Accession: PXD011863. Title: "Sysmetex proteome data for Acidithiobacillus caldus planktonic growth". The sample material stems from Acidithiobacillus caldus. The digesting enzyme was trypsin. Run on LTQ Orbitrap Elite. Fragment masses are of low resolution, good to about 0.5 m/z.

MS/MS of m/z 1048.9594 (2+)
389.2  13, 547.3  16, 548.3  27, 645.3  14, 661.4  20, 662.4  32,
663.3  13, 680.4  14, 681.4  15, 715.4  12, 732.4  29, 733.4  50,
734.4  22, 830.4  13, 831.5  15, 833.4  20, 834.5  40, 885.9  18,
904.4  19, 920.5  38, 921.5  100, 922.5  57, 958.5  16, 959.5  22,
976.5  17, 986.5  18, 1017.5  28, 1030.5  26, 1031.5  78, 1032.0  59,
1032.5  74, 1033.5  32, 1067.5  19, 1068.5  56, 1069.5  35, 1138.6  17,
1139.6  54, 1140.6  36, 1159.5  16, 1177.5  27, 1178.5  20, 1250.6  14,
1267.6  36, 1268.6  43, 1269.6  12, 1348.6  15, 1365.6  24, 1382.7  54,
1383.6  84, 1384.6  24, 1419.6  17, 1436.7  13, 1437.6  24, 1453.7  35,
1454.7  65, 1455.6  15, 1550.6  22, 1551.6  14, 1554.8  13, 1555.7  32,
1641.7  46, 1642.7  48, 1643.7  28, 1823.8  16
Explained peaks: [(1382.7, "y_13"), (1642.7, "y_16 iso1"), (1641.7, "y_16"), (920.5, "y_9"), (1267.6, "y_12"), (1453.7, "y_14"), (732.4, "y_7"), (1177.5, "b_12"), (1030.5, "b_11"), (1365.6, "b_14"), (959.5, "b_10"), (1550.6, "b_16"), (1178.5, "b_12 iso1"), (833.4, "y_8"), (661.4, "y_6"), (1067.5, "y_10"), (1138.6, "y_11"), (1419.6, "b_15-NH3"), (547.3, "y_5"), (1823.8, "y_18-NH3"), (1159.5, "b_12-H2O"), (1348.6, "b_14-NH3"), (1250.6, "y_12-NH3"), (1551.6, "b_16 iso1"), (1436.7, "b_15"), (830.4, "b_9"), (1554.8, "y_15"), (389.2, "y_3"), (715.4, "b_8")]
Possible sequences: {"ANAAQSTADQ[Deamidated]AM[Oxidation]STANSANQK": "85%"}
Modified residues: deamidation on Q10 and oxidation on M12
Matched intensity: 35%
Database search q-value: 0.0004
From protein: Lipoprotein (BAE27_07900, A0A1E7YZ59)
Position in protein: 63-83
Order not fixed by the main ion series: A1-Q5, S17-A18, N19-K21